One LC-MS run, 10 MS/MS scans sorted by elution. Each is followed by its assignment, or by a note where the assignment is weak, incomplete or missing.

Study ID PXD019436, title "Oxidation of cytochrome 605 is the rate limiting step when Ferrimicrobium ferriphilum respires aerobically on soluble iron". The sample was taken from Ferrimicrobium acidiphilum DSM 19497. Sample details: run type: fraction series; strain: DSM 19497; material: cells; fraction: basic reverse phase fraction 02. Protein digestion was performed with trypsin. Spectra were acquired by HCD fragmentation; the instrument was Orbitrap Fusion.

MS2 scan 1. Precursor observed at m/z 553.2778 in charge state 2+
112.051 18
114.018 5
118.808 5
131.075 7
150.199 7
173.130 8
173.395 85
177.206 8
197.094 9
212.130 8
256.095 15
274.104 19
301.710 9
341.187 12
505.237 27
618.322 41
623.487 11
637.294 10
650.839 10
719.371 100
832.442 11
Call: ADSITITDNR
Probability correct: 90%
Chemical formula: C44H76N14O19
Taxon: Ferrimicrobium acidiphilum
Peak labels: b3-H2O 256.095 | b3 274.104 | y4 505.237 | y5 618.322 | y6 719.371

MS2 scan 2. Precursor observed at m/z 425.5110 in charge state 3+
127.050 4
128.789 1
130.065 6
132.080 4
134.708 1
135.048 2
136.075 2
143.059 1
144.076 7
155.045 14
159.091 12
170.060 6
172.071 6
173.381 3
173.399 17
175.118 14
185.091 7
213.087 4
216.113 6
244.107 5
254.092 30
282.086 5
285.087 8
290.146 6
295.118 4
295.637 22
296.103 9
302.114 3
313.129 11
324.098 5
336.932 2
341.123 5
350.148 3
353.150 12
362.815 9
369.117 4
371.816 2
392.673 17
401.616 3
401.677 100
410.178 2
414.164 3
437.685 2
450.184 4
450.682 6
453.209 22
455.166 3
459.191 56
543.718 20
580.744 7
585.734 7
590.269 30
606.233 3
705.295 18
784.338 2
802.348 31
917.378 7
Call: NGWDPDHYDR
Probability correct: 99%
Chemical formula: C55H71N17O19
Taxon: Ferrimicrobium acidiphilum
Peak labels: imm. Y 136.075 | a2 144.076 | b2-NH3 155.045 | imm. W 159.091 | b2 172.071 | y1 175.118 | DP-CO internal 185.091 | DP internal 213.087 | GW-CO internal 216.113 | GW internal 244.107 | y2 290.146 | y4^2 295.637 | WD internal 302.114 | b3-NH3 341.123 | PDH internal 350.148 | y5^2 353.150 | y6-H2O^2 392.673 | y6^2 401.677 | y7-H2O^2 450.184 | y7-NH3^2 450.682 | y3 453.209 | b4-H2O 455.166 | y7^2 459.191 | y8-NH3^2 543.718 | y9^2 580.744 | y4 590.269 | y5 705.295 | y6-H2O 784.338 | y6 802.348 | y7 917.378

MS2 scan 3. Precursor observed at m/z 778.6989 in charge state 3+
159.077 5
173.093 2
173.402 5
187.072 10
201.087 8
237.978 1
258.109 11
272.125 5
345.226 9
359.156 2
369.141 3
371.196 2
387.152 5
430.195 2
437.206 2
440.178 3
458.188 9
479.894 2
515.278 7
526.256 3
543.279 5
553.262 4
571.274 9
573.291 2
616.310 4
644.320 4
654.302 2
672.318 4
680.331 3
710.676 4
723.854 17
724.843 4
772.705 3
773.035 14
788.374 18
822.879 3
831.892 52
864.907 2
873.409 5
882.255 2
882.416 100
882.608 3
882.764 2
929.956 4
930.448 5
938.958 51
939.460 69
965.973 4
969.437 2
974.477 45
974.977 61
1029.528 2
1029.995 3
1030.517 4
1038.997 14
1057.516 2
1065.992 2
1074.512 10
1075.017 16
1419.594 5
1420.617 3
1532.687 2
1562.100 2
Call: GEAEALTSESQSDAGGREVDLGR
Probability correct: 99%
Chemical formula: C92H152N30O41
Taxon: Ferrimicrobium acidiphilum
Peak labels: a2 159.077 | EA-CO internal 173.093 | b2 187.072 | EA internal 201.087 | b3 258.109 | AEA internal 272.125 | y3 345.226 | a4 359.156 | b4-H2O 369.141 | b4 387.152 | a5 430.195 | b5-H2O 440.178 | b5 458.188 | y10^2 515.278 | a6 543.279 | b6-H2O 553.262 | b6 571.274 | y12^2 616.310 | b7 672.318 | y13^2 680.331 | y14^2 723.854 | prec-H2O^3 772.705 | y15^2 788.374 | y16-H2O^2 822.879 | y16^2 831.892 | y17-H2O^2 873.409 | y17^2 882.416 | y18-H2O^2 929.956 | y18-NH3^2 930.448 | y18^2 938.958 | y18^2 13C 939.460 | y19^2 974.477 | y19^2 13C 974.977 | y20-H2O^2 1029.995 | y20^2 1038.997 | y21^2 1074.512 | y21^2 13C 1075.017

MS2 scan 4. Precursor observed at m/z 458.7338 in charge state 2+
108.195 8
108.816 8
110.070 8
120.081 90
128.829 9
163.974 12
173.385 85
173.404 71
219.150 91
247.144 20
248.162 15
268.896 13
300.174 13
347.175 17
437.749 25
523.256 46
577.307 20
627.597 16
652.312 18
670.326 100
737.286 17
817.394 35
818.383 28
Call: VFFGSMTK
Probability correct: 99%
Chemical formula: C43H65N9O11S
Taxon: Ferrimicrobium acidiphilum
Peak labels: imm. F 120.081 | a2 219.150 | b2 247.144 | y2 248.162 | y5 523.256 | y6-H2O 652.312 | y6 670.326 | y7 817.394

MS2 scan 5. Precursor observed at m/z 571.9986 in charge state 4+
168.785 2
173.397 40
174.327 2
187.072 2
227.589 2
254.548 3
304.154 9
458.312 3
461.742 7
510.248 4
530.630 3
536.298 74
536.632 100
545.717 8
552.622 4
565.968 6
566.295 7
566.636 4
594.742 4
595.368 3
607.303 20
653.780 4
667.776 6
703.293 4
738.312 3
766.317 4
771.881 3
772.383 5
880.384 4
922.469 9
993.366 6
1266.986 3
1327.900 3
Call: YMHHYNM(ox)PPFASGEPGFMR
Probability correct: 50%
Other candidates: YM(ox)HHYNMPPFASGEPGFMR (confidence 40%)
The doubt is over which residue is modified.
Taxon: Ferrimicrobium acidiphilum
Peak labels, taking the likeliest candidate: y5^2 304.154 | y4 510.248 | b8^2 545.717 | y5 607.303 | b10^2 667.776 | b11^2 703.293 | b13-H2O^2 766.317 | y8 880.384 | b7 993.366

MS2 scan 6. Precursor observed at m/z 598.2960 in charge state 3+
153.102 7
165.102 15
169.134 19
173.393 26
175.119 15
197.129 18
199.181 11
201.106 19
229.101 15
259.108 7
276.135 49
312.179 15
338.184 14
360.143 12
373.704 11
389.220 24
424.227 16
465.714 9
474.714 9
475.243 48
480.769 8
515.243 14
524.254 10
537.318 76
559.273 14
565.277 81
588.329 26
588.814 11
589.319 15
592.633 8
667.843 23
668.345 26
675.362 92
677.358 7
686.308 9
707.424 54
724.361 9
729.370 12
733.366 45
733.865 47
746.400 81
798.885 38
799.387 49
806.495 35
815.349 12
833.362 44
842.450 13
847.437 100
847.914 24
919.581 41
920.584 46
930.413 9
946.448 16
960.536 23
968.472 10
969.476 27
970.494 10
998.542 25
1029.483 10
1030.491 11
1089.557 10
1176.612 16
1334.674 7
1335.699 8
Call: VPMMSASELTASLYHR
Probability correct: 99%
Chemical formula: C77H125N21O24S2
Taxon: Ferrimicrobium acidiphilum
Peak labels: a2 169.134 | y1 175.119 | b2 197.129 | PM-CO internal 201.106 | PM internal 229.101 | y2 312.179 | y5^2 338.184 | PMM internal 360.143 | y6^2 373.704 | y7^2 424.227 | y3 475.243 | y8^2 480.769 | y15^3 565.277 | y4 588.329 | y10^2 588.814 | y10^2 13C 589.319 | prec-NH3^3 592.633 | y12^2 667.843 | y12^2 13C 668.345 | y5 675.362 | b7-H2O 686.308 | y13-H2O^2 724.361 | y6-NH3 729.370 | y13^2 733.366 | y13^2 13C 733.865 | y6 746.400 | y14^2 798.885 | y14^2 13C 799.387 | b8-H2O 815.349 | b8 833.362 | y7 847.437 | b9 946.448 | y8 960.536 | b10-H2O 1029.483 | b10-H2O 13C 1030.491 | y9 1089.557 | y10 1176.612 | y12 1334.674
Looks chimeric with: FQLVGIPPAPR (2+, m/z 597.85): b2 276.135 | b3 389.220 | y5 537.318 | y7 707.424 | y8 806.495 | y9 919.581

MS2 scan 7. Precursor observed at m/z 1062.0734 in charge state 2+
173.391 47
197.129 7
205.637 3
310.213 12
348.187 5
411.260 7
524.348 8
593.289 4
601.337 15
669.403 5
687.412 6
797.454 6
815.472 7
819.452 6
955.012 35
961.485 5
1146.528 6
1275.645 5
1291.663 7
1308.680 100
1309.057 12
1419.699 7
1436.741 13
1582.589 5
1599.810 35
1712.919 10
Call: TLPVIYQPSAAYSISAISNK
Probability correct: 90%
Chemical formula: C97H155N23O30
Taxon: Ferrimicrobium acidiphilum
Peak labels: b2-H2O 197.129 | LPV internal 310.213 | y3 348.187 | b4 411.260 | b5 524.348 | y6-H2O 601.337 | b6-H2O 669.403 | b6 687.412 | b7-H2O 797.454 | b7 815.472 | y8 819.452 | y18^2 955.012 | y13-NH3 1291.663 | y13 1308.680 | y14-NH3 1419.699 | y14 1436.741 | y15 1599.810 | y16 1712.919

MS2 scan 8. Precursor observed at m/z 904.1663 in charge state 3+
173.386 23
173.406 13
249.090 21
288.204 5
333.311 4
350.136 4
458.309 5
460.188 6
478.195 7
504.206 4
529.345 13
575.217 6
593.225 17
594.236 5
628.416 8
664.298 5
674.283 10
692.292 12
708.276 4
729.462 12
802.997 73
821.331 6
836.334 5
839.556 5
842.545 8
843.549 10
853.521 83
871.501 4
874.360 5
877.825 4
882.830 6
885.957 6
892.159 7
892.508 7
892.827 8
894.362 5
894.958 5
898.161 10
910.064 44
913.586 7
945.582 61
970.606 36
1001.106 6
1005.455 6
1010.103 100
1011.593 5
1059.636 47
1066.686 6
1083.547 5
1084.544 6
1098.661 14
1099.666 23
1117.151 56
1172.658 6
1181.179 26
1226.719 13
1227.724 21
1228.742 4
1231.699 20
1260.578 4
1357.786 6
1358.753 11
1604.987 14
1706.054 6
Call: M(ox)TTQDVEAITPQSLINIRPVVAAVK
Probability correct: 90%
Chemical formula: C118H204N32O38S
Taxon: Ferrimicrobium acidiphilum
Peak labels: b2 249.090 | b3 350.136 | b4-H2O 460.188 | b4 478.195 | b5-H2O 575.217 | b5 593.225 | a6 664.298 | b6-H2O 674.283 | b6 692.292 | y15^2 802.997 | b7 821.331 | y8 839.556 | y16^2 853.521 | b8-H2O 874.360 | prec-CH4SO^3 882.830 | prec-H2O^3 898.161 | y17^2 910.064 | y18^2 945.582 | y19-H2O^2 1001.106 | b9 1005.455 | y19^2 1010.103 | y20^2 1059.636 | y21^2 1117.151 | y22-NH3^2 1172.658 | y22^2 1181.179 | y23^2 1231.699 | y15 1604.987

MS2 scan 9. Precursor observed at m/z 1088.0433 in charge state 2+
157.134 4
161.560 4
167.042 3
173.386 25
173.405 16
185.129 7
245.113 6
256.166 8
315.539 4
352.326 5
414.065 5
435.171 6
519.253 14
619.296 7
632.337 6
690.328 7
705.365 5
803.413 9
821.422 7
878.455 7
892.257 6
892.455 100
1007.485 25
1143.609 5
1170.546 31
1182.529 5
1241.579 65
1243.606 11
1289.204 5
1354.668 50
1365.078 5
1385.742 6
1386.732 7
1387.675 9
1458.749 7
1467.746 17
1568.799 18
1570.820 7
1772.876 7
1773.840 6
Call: ALAFGM(ox)TLIAYDPYISQER
Probability correct: 99%
Chemical formula: C99H151N23O30S
Taxon: Ferrimicrobium acidiphilum
Peak labels: a2 157.134 | b2 185.129 | b3 256.166 | y4 519.253 | y5 632.337 | b7-H2O 690.328 | b8-H2O 803.413 | b8 821.422 | y7 892.455 | y8 1007.485 | y9 1170.546 | y10 1241.579 | y11 1354.668 | y12 1467.746 | y13 1568.799

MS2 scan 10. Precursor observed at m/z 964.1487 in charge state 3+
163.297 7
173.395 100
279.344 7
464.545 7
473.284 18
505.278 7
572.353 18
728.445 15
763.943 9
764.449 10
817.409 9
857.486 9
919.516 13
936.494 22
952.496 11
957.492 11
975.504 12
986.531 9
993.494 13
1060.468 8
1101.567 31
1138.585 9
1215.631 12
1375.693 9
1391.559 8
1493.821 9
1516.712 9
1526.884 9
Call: FGPVLTAMGTPFGVDGEIDEEGVVNLAR
Probability correct: 90%
Chemical formula: C128H200N32O42S
Taxon: Ferrimicrobium acidiphilum
Peak labels: y4 473.284 | y5 572.353 | y7 728.445 | y8 857.486 | b10-H2O 957.492 | b10 975.504 | y9 986.531 | y10 1101.567